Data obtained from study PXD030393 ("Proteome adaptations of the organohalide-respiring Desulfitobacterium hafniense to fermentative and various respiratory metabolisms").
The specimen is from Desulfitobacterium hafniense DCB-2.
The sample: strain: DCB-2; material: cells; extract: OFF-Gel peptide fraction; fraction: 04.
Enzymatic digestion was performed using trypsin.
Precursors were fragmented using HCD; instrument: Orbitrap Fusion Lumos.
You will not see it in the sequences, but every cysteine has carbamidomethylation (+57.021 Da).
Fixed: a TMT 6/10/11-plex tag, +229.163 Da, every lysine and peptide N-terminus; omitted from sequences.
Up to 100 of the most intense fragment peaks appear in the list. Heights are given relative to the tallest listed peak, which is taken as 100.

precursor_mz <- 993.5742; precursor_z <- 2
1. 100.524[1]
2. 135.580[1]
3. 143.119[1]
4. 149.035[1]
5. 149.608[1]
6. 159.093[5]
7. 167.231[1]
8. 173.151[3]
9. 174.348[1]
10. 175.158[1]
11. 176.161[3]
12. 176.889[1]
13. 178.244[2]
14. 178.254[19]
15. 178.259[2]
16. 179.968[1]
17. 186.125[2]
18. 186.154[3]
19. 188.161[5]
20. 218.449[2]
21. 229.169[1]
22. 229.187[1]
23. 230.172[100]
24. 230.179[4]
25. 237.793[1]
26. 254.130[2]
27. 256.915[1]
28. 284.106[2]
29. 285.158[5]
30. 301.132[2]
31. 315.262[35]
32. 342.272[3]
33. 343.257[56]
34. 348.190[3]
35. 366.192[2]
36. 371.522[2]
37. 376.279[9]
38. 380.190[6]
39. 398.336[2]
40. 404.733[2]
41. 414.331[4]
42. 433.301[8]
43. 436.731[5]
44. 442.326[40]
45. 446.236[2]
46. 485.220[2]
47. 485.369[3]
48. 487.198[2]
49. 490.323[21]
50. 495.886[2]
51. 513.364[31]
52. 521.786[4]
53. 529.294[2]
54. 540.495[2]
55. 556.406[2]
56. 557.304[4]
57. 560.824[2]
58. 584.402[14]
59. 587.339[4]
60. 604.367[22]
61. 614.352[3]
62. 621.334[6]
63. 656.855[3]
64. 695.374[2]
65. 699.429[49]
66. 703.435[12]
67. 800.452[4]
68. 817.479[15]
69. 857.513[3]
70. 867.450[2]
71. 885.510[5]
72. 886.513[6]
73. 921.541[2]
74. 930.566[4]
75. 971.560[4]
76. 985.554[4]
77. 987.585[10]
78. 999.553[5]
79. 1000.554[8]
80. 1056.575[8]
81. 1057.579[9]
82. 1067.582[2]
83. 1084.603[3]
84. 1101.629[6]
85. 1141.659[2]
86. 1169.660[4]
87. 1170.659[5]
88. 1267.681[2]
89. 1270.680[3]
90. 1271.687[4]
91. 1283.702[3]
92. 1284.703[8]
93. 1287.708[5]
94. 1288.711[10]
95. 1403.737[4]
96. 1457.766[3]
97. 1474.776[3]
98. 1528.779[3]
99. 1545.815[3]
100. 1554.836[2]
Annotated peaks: 376.28 [y1], 433.30 [y2], 490.32 [y3], 604.37 [y4], 703.44 [y5], 817.48 [y6], 930.57 [y7], 987.59 [y8], 1101.63 [y9], 1287.71 [y10], 343.26 [b1], 442.33 [b2], 513.36 [b3], 584.40 [b4], 699.43 [b5], 885.51 [b6], 999.55 [b7], 1056.58 [b8], 1169.66 [b9], 1283.70 [b10], 587.34 [y4-NH3], 800.45 [y6-NH3], 1084.60 [y9-NH3], 1270.68 [y10-NH3], 315.26 [a1], 414.33 [a2], 485.37 [a3], 556.41 [a4], 857.51 [a6], 971.56 [a7], 1141.66 [a9], 285.16 [internal NGL], 301.13 [internal WN], 487.20 [internal ADWN], 159.09 [immonium W], 230.17 [tag ion], 886.51 [b6 isotope], 1057.58 [b8 isotope], 1170.66 [b9 isotope], 1271.69 [y10-NH3 isotope]
Assignment: IVAADWNGLNVNGGK [almost certain]
Modified residues: only the fixed ones; Molecular formula: C83[13C]8H146N22[15N]2O25; Calculated monoisotopic mass: 1985.1100 Da; Share of listed intensity explained: 75%; Protein: Major membrane immunogen, membrane-anchored lipoprotein (Dhaf_1503, B8FP30); Protein positions: 199-213; Protein's organism: Desulfitobacterium hafniense